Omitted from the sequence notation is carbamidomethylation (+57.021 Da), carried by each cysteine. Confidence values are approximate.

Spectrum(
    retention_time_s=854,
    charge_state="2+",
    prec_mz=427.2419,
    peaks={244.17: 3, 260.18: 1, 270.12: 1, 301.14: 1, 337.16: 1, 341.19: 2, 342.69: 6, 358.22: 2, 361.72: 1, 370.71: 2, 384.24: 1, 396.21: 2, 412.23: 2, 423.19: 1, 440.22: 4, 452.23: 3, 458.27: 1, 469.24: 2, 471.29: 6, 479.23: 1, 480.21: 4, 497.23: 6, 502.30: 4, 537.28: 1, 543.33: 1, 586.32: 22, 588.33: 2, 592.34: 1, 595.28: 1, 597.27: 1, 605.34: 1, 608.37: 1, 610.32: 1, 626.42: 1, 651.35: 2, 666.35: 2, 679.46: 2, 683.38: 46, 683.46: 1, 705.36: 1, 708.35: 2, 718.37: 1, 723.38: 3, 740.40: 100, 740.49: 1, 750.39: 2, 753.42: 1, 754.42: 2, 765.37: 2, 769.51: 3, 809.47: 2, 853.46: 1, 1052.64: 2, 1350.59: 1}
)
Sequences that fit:
1) IGPDLNPK	high, 99%
Modified residues: none | Elemental formula: C38H64N10O12 | Precursor mass error: -1.5 ppm | Measured neutral mass: 852.469 Da | Stretches of unproven order: L5-N6, P7-K8
Ion assignments:
244.17,y2
341.19,y3-NH3
440.22,PDLN internal
471.29,y4
586.32,y5
610.32,b6
666.35,y6-NH3
683.38,y6
723.38,y7-NH3
740.40,y7

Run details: Sample source (organism): Phytophthora nicotianae. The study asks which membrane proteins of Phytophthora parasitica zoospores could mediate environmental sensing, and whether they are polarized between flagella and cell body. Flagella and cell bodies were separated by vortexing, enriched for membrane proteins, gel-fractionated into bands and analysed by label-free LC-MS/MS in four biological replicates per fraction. Sample conditions: material: zoospore flagella membrane fraction; time: zoospore stage; medium: V8 liquid medium, then 2% water agar for 7 days, zoospores released in water; extract: membrane-enriched (Mem-PER), SDS-PAGE gel band in-gel tryptic digest. The proteins had been digested by trypsin. Acquisition was done on timsTOF Pro.